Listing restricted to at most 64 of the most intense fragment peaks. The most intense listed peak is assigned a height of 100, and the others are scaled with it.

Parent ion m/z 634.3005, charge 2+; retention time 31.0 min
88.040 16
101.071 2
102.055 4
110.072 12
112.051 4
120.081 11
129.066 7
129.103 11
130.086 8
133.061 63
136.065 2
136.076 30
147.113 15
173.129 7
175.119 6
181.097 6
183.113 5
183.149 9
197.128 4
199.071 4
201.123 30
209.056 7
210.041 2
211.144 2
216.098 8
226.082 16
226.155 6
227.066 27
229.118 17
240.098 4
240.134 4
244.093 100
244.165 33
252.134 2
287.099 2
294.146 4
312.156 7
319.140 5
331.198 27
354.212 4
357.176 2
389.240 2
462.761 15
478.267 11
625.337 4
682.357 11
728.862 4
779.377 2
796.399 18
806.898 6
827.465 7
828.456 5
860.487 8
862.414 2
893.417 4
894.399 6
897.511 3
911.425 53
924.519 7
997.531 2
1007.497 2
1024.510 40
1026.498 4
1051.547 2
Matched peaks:
m/z 147.113: y1+
m/z 244.165: y2+
m/z 331.198: y3+
m/z 478.267: y4+
m/z 625.337: y5+
m/z 682.357: y6+
m/z 796.399: y7+
m/z 911.425: y8+
m/z 1024.510: y9+
m/z 244.093: b2+
m/z 357.176: b3+
m/z 129.103: y1-H2O+
m/z 130.086: y1-NH3+
m/z 226.155: y2-H2O+
m/z 779.377: y7-NH3+
m/z 893.417: y8-H2O+
m/z 894.399: y8-NH3+
m/z 226.082: b2-H2O+
m/z 227.066: b2-NH3+
m/z 88.040: a1+
m/z 216.098: a2+
m/z 201.123: int ID-CO
m/z 229.118: int ID
m/z 287.099: int DNG
m/z 319.140: int NGF
m/z 101.071: Imm-Q
m/z 120.081: Imm-F
Potential peptides:
1. DQIDNGFFSPK (0.99)
PTMs: none | Chemical formula: C57H82N14O19 | Calculated monoisotopic mass: 1266.5881 Da | Mass error: -1.3 ppm | Explained intensity: 64% | Taxon: Homo sapiens | Neutral mass: 1266.586 Da | Stretches of unproven order: D1-Q2

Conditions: The origin of the sample is Homo sapiens. Sample details: run type: fraction series; strain: Hep3B; material: cells; health: hepatocellular carcinoma; method: Q Exactive, data-dependent LC-MS/MS; fraction: fraction 2. The data were collected using HCD fragmentation.